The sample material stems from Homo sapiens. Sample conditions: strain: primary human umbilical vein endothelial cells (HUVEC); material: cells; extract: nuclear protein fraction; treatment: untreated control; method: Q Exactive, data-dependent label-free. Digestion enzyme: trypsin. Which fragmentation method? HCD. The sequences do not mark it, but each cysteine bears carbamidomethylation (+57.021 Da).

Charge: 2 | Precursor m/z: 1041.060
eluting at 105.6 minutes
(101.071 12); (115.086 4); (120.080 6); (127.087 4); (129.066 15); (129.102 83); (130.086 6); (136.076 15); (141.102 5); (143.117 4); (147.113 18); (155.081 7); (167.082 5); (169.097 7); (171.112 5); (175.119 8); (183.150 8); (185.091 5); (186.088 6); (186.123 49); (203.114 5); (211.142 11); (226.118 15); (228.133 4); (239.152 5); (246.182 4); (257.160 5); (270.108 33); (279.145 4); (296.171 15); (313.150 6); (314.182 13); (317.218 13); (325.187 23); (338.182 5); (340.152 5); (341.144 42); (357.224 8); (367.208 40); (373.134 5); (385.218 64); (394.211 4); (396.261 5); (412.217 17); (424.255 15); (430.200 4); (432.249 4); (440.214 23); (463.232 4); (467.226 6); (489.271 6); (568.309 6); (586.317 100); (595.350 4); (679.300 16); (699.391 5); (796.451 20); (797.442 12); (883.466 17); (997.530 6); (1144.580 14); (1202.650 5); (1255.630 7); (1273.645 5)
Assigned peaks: y1 147.113, y2 246.182, y3 317.218, y4 432.249, y5 489.271, y6 586.317, y7 699.391, y8 796.451, y10 997.530, y11 1144.580, y12 1273.645, b2 129.066, b3 186.088, b4 314.182, b5 385.218, b7 595.350, y1-H2O 129.102, y1-NH3 130.086, y6-H2O 568.309, y12-H2O 1255.630, b4-H2O 296.171, b5-H2O 367.208, a2 101.071, a5 357.224, PG-CO internal 127.087, AP-CO internal 141.102, AV-CO internal 143.117, PG internal 155.081, SP-H2O internal 167.082, AP internal 169.097, AV internal 171.112, PL-CO internal 183.150, SP internal 185.091, GK internal 186.123, PL internal 211.142, LN internal 228.133, AGK internal 257.160, PGD internal 270.108, PLN internal 325.187, PGDA internal 341.144, NSPL internal 412.217, PLNV internal 424.255, PGDAV internal 440.214, Imm-F 120.080
Peptide call: GAGKAPLNVQ[Deamidated]FNSPLPGDAVK
Confidence in the match: 85%
Close rivals: GAGKAPLNVQFNSPLPGDAVK picked at isotope +1 [10%]; GAGKAPLN[Deamidated]VQFNSPLPGDAVK [5%]
Modified residues: deamidation on Q10 | Elemental formula: C93H149N25O29 | Bond coverage: 16 of 20 | Protein's organism: Homo sapiens | Measured neutral mass: 2080.105 Da